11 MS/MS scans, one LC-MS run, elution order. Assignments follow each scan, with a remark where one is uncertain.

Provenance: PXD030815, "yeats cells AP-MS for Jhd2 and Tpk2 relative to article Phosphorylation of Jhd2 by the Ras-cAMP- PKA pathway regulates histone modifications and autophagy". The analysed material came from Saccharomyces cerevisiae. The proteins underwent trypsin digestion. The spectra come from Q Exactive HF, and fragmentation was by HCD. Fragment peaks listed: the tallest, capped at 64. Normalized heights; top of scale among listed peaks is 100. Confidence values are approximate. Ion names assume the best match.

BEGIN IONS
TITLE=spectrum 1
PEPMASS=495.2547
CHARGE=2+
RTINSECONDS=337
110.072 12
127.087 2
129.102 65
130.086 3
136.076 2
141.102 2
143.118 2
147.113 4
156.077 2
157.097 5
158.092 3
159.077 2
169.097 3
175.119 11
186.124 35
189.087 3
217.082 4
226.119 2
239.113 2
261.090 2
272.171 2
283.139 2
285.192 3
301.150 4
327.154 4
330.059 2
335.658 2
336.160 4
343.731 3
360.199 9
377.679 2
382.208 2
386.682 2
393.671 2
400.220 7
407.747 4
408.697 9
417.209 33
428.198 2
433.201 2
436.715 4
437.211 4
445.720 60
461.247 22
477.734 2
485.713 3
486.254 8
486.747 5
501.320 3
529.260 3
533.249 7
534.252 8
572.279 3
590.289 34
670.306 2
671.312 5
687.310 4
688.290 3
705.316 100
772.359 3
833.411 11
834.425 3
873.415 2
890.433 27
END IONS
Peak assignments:
| m/z | ion |
|---|---|
| 129.102 | a2+ |
| 157.097 | b2+ |
| 158.092 | y1-NH3+ |
| 159.077 | internal TG |
| 175.119 | y1+ |
| 186.124 | internal GK |
| 285.192 | b3+ |
| 301.150 | internal GKD |
| 335.658 | b7-NH3++ |
| 360.199 | y3+ |
| 382.208 | b4-H2O+ |
| 400.220 | b4+ |
| 408.697 | y7-NH3++ |
| 417.209 | y7++ |
| 436.715 | y8-H2O++ |
| 437.211 | y8-NH3++ |
| 445.720 | y8++ |
| 461.247 | y4+ |
| 486.254 | precursor-H2O++ |
| 529.260 | b5+ |
| 572.279 | y5-H2O+ |
| 590.289 | y5+ |
| 670.306 | b7-NH3+ |
| 687.310 | y6-H2O+ |
| 688.290 | y6-NH3+ |
| 705.316 | y6+ |
| 833.411 | y7+ |
| 890.433 | y8+ |
Possible identities:
1) VGKDETGQR (prob. 0.99)

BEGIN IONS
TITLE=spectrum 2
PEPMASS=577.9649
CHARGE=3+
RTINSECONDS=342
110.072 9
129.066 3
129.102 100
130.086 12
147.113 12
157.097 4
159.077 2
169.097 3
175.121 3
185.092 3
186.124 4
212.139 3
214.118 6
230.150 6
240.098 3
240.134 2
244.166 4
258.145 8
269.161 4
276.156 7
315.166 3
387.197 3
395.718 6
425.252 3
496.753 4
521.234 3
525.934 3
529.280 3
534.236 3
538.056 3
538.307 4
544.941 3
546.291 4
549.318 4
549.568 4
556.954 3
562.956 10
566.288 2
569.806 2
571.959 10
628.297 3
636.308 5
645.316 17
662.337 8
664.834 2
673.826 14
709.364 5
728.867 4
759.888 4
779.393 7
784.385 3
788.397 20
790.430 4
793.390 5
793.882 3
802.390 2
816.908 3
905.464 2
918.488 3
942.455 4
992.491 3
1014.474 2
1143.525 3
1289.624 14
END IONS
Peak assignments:
| m/z | ion |
|---|---|
| 129.102 | a1+ |
| 130.086 | y1-NH3+ |
| 147.113 | y1+ |
| 157.097 | b1+ |
| 159.077 | internal GT |
| 169.097 | internal PA |
| 186.124 | a2+ |
| 212.139 | internal TK-H2O |
| 214.118 | b2+ |
| 230.150 | internal TK |
| 258.145 | y2-H2O+ |
| 276.156 | y2+ |
| 315.166 | b3+ |
| 395.718 | y6++ |
| 425.252 | b4-H2O+ |
| 496.753 | y8++ |
| 525.934 | y14+++ |
| 534.236 | y4+ |
| 571.959 | precursor-H2O+++ |
| 628.297 | internal PAESDK |
| 636.308 | y11-H2O++ |
| 645.316 | y11++ |
| 662.337 | y5+ |
| 709.364 | y12++ |
| 728.867 | b13++ |
| 759.888 | y13++ |
| 779.393 | y14-H2O++ |
| 784.385 | b14-H2O++ |
| 788.397 | y14++ |
| 790.430 | y6+ |
| 793.390 | b14++ |
| 905.464 | y7+ |
| 942.455 | b9+ |
| 992.491 | y8+ |
| 1289.624 | y11+ |
Possible identities:
1) (cam)-VGTKPAESDKKEEEK (prob. 0.85)
2) something unlisted (prob. 0.15)

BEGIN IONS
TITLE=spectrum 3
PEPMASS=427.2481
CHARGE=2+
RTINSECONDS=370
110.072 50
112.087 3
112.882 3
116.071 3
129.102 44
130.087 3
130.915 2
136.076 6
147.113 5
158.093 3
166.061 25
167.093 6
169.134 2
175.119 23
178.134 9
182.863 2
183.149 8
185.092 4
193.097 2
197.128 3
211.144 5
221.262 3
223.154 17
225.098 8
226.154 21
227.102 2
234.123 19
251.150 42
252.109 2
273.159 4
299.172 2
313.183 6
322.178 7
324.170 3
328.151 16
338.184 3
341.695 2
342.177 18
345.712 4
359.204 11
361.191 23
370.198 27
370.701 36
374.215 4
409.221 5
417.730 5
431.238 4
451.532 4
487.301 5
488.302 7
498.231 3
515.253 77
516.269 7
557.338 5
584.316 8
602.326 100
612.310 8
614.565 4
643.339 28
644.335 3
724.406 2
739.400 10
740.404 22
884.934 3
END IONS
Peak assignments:
| m/z | ion |
|---|---|
| 110.072 | H immonium |
| 112.087 | R-NH3 immonium |
| 158.093 | y1-NH3+ |
| 175.119 | y1+ |
| 313.183 | y5++ |
| 324.170 | b4-H2O+ |
| 341.695 | y6++ |
| 342.177 | b4+ |
| 370.198 | y7++ |
| 370.701 | y7++ isotope |
| 739.400 | y7+ |
| 740.404 | y7+ isotope |
Possible identities:
1) LGGNHKAR as its M+1 isotope (prob. 0.45)
2) IHSAGQLK (prob. 0.10)
3) something unlisted (prob. 0.45)
The evidence is split between these peptides.

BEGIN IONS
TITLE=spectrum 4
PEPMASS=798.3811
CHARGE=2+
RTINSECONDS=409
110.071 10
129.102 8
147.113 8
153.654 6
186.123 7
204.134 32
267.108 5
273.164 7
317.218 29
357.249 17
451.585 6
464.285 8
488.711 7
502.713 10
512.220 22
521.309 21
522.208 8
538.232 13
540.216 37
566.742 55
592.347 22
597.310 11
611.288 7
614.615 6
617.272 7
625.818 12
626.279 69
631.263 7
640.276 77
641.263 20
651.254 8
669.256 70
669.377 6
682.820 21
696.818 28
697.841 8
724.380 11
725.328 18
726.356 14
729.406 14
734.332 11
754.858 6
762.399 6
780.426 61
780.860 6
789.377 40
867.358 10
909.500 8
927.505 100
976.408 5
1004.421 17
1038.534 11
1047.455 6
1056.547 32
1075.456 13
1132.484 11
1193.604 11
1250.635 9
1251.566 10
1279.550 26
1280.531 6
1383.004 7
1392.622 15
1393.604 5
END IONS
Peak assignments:
| m/z | ion |
|---|---|
| 110.071 | H immonium |
| 129.102 | y1-H2O+ |
| 147.113 | y1+ |
| 186.123 | y2-H2O+ |
| 204.134 | y2+ |
| 267.108 | internal HE |
| 317.218 | y3+ |
| 464.285 | y4+ |
| 502.713 | b11++ |
| 512.220 | a7+ |
| 521.309 | y5+ |
| 522.208 | b7-H2O+ |
| 538.232 | b12++ |
| 540.216 | b7+ |
| 566.742 | b13++ |
| 592.347 | y6+ |
| 597.310 | y11++ |
| 625.818 | y12++ |
| 640.276 | b14++ |
| 641.263 | a8+ |
| 651.254 | b8-H2O+ |
| 669.256 | b8+ |
| 696.818 | b15++ |
| 697.841 | y14++ |
| 725.328 | b16++ |
| 726.356 | y15++ |
| 729.406 | y7+ |
| 789.377 | precursor-H2O++ |
| 867.358 | b10+ |
| 909.500 | y9-H2O+ |
| 927.505 | y9+ |
| 1004.421 | b11+ |
| 1038.534 | y10-H2O+ |
| 1047.455 | a12+ |
| 1056.547 | y10+ |
| 1075.456 | b12+ |
| 1132.484 | b13+ |
| 1193.604 | y11+ |
| 1250.635 | y12+ |
| 1279.550 | b14+ |
| 1392.622 | b15+ |
Possible identities:
1) SGGGSGHEPTHAGFIGK (prob. 0.99)

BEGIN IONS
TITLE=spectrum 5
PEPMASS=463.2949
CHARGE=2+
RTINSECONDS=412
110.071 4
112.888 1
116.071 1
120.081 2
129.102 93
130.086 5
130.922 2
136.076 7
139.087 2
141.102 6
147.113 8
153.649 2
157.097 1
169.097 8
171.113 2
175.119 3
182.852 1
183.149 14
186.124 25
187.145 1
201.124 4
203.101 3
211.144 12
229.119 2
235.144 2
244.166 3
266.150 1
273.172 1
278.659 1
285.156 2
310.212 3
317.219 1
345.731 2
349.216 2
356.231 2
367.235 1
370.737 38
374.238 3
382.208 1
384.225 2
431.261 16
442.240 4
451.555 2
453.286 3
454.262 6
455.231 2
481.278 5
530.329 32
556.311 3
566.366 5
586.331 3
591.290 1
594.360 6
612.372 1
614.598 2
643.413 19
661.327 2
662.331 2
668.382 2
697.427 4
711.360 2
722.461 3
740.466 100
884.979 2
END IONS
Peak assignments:
| m/z | ion |
|---|---|
| 129.102 | y1-H2O+ |
| 130.086 | y1-NH3+ |
| 147.113 | y1+ |
| 157.097 | internal VG |
| 169.097 | b2-NH3+ |
| 171.113 | internal GI |
| 183.149 | internal PL-CO |
| 186.124 | b2+ |
| 211.144 | internal PL |
| 266.150 | b3-NH3+ |
| 285.156 | internal GGGI |
| 310.212 | internal PLV |
| 317.219 | y3+ |
| 356.231 | y4-H2O+ |
| 367.235 | internal PLVG |
| 370.737 | y8++ |
| 374.238 | y4+ |
| 431.261 | y5+ |
| 481.278 | internal PLVGGG |
| 530.329 | y6+ |
| 643.413 | y7+ |
| 740.466 | y8+ |
Possible identities:
1) GKPLVGGGIK (prob. 0.99)

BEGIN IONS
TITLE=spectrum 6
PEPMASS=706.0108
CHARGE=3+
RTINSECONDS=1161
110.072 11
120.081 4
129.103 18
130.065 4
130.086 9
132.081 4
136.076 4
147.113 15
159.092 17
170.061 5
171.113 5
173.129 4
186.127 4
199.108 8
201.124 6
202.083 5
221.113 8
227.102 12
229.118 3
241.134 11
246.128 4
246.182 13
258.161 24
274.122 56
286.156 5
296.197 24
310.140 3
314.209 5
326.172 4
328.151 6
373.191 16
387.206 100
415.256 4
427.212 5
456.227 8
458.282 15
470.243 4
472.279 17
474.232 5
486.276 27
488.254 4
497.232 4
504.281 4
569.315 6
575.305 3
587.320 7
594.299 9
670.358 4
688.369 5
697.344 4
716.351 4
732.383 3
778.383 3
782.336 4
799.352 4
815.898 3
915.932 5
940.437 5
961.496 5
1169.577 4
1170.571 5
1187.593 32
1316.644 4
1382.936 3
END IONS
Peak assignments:
| m/z | ion |
|---|---|
| 129.103 | y1-H2O+ |
| 130.086 | y1-NH3+ |
| 147.113 | y1+ |
| 159.092 | W immonium |
| 199.108 | internal EP-CO |
| 201.124 | internal VE-CO |
| 202.083 | internal SN |
| 227.102 | internal EP |
| 229.118 | internal VE |
| 258.161 | a2+ |
| 286.156 | b2+ |
| 310.140 | internal PET-H2O |
| 328.151 | internal PET |
| 387.206 | a3+ |
| 486.276 | y4-H2O+ |
| 504.281 | y4+ |
| 594.299 | y10++ |
| 732.383 | y6+ |
| 815.898 | y14++ |
| 915.932 | y16++ |
| 961.496 | y8+ |
| 1169.577 | y10-H2O+ |
| 1170.571 | y10-NH3+ |
| 1187.593 | y10+ |
| 1316.644 | y11+ |
Possible identities:
1) WVEASNLEPETQEVDKNK (prob. 0.90)

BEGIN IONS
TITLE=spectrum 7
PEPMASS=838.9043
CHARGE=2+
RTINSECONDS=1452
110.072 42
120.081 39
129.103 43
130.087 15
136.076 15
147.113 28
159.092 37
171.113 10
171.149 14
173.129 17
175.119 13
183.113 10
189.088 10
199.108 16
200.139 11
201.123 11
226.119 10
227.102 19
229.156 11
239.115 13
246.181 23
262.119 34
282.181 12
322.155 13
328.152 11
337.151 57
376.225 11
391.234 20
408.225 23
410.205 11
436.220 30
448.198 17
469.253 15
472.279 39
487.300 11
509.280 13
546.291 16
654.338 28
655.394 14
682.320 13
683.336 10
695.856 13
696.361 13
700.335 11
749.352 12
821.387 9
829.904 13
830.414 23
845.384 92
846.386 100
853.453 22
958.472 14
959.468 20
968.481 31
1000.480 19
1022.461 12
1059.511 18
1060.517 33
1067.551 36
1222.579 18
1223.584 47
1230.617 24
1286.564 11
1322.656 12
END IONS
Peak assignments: none
Possible identities: unknown

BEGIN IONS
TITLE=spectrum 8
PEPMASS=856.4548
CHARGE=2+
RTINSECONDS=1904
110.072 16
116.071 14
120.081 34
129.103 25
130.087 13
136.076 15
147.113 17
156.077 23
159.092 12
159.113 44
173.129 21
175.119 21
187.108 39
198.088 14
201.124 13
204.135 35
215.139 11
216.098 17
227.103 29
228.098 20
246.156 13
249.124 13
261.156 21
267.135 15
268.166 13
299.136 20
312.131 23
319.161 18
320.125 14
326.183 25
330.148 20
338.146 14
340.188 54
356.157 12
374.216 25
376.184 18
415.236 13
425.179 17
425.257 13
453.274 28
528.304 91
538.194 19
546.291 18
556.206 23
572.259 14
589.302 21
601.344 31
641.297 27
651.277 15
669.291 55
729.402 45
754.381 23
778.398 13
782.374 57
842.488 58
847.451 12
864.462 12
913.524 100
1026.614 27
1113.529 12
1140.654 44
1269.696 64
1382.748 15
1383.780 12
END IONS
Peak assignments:
| m/z | ion |
|---|---|
| 175.119 | y1+ |
| 246.156 | y2+ |
| 312.131 | b4-H2O+ |
| 374.216 | y3+ |
| 601.344 | y5+ |
| 669.291 | b7-NH3+ |
| 729.402 | y6+ |
| 782.374 | b8-NH3+ |
| 842.488 | y7+ |
| 847.451 | precursor-H2O++ |
| 913.524 | y8+ |
| 1026.614 | y9+ |
| 1140.654 | y10+ |
| 1269.696 | y11+ |
Possible identities:
1) GGSQIENLALQNIQAR (prob. 0.99)

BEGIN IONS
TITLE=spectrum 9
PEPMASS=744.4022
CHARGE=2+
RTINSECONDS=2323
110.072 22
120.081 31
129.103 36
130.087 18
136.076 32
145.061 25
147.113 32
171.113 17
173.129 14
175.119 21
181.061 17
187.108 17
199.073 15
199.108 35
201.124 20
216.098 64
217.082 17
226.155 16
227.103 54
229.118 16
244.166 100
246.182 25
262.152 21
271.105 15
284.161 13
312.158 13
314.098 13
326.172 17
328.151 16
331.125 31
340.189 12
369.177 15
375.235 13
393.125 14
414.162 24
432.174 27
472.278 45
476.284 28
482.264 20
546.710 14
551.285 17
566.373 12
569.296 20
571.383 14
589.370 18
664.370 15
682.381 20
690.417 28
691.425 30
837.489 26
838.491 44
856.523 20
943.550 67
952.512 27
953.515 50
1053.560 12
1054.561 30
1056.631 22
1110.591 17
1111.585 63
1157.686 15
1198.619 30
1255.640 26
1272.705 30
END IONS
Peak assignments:
| m/z | ion |
|---|---|
| 129.103 | y1-H2O+ |
| 130.087 | y1-NH3+ |
| 147.113 | y1+ |
| 199.073 | b2-NH3+ |
| 216.098 | b2+ |
| 226.155 | y2-H2O+ |
| 244.166 | y2+ |
| 314.098 | b3-NH3+ |
| 331.125 | b3+ |
| 414.162 | b4-H2O+ |
| 432.174 | b4+ |
| 472.278 | y9++ |
| 571.383 | y5+ |
| 856.523 | y8+ |
| 943.550 | y9+ |
| 1056.631 | y10+ |
| 1157.686 | y11+ |
| 1272.705 | y12+ |
Possible identities:
1) SQDTLSIGDLTIPK (prob. 0.99)

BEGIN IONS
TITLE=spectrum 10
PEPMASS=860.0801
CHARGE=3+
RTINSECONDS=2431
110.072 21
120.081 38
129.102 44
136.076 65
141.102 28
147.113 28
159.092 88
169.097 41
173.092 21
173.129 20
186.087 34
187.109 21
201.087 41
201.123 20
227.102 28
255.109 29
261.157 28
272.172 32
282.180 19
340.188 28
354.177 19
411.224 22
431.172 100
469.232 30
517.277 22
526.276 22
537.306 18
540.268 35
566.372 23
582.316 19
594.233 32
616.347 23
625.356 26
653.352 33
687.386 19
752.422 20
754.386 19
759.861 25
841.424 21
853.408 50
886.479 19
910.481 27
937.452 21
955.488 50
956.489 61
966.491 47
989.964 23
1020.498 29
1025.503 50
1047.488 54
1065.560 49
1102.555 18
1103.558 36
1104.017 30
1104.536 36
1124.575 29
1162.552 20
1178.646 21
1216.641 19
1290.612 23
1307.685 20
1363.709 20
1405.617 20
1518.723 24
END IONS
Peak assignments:
| m/z | ion |
|---|---|
| 110.072 | H immonium |
| 129.102 | y1-H2O+ |
| 147.113 | y1+ |
| 186.087 | b2+ |
| 255.109 | b3-H2O+ |
| 354.177 | b4-H2O+ |
| 841.424 | y7+ |
| 989.964 | y17++ |
| 1047.488 | y18++ |
| 1104.017 | y19++ |
Possible identities:
1) GQSVLN(deam)GLLDDC(cam)HDLVNDLSHQK (prob. 0.90)

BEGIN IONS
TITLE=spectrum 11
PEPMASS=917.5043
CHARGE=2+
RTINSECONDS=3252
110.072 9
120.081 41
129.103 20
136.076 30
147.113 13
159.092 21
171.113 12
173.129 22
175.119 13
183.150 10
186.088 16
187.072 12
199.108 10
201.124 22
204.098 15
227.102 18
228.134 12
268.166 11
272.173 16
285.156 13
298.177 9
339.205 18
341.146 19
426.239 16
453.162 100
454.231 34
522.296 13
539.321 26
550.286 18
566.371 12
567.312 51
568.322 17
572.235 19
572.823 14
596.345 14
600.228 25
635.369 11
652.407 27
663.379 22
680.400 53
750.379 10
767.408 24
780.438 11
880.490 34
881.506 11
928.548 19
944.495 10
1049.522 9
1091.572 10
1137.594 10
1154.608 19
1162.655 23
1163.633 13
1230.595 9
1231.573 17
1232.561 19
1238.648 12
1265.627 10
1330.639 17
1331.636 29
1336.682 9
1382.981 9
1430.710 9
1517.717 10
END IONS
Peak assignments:
| m/z | ion |
|---|---|
| 183.150 | a2+ |
| 186.088 | y2-H2O+ |
| 187.072 | y2-NH3+ |
| 204.098 | y2+ |
| 228.134 | internal GIG |
| 285.156 | internal IGN |
| 339.205 | internal PLQ |
| 341.146 | internal PEN |
| 426.239 | a4+ |
| 454.231 | b4+ |
| 539.321 | a5+ |
| 550.286 | b5-NH3+ |
| 567.312 | b5+ |
| 596.345 | internal PLQSGI |
| 652.407 | a6+ |
| 663.379 | b6-NH3+ |
| 680.400 | b6+ |
| 944.495 | y10+ |
| 1137.594 | y12-NH3+ |
| 1154.608 | y12+ |
| 1162.655 | b11+ |
Possible identities:
1) LPENLLPLQSGIGNIANA (prob. 0.90)